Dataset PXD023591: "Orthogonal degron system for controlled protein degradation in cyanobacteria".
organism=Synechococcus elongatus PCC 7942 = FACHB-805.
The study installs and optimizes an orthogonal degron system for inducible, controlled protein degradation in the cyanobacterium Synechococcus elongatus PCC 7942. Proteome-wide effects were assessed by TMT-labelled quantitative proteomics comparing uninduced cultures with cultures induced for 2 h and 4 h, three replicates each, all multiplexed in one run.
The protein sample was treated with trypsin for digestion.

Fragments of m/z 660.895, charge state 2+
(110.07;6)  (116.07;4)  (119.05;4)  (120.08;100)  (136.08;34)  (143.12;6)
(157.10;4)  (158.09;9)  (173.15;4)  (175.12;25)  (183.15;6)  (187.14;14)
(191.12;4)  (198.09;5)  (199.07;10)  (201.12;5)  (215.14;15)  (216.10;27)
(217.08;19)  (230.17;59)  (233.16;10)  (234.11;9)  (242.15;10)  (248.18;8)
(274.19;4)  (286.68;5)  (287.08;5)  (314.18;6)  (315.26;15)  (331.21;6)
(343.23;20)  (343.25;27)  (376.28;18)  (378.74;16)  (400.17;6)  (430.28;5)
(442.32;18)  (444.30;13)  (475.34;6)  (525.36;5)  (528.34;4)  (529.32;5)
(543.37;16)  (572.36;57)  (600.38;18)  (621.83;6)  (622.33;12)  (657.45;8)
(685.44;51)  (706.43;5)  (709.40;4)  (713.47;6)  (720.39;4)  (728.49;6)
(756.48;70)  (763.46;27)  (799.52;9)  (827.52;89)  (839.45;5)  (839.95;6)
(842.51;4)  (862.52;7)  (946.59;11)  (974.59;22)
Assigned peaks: 234.11 [y2 +QS] | 343.25 [b1 +(tmt)-L] | 444.30 [b2 +T] | 572.36 [b3 +Q] | 685.44 [b4 +L] | 756.48 [b5 +A] | 827.52 [b6 +A] | 974.59 [b7 +F] | 216.10 [y2-H2O] | 217.08 [y2-NH3] | 315.26 [a1] | 657.45 [a4] | 728.49 [a5] | 799.52 [a6] | 946.59 [a7] | 242.15 [internal-QL] | 120.08 [immonium F] | 230.17 [cleaved tag]
Top candidate: (tmt)-LTQLAAFLQS (prob. 99%)
Modified residues: a TMT 6/10/11-plex tag on the N-terminus
Chemical formula: C58[13C]4H102N13[15N]O17
Bond coverage: 8 of 9
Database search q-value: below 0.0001
Stretches of unproven order: Q9-S10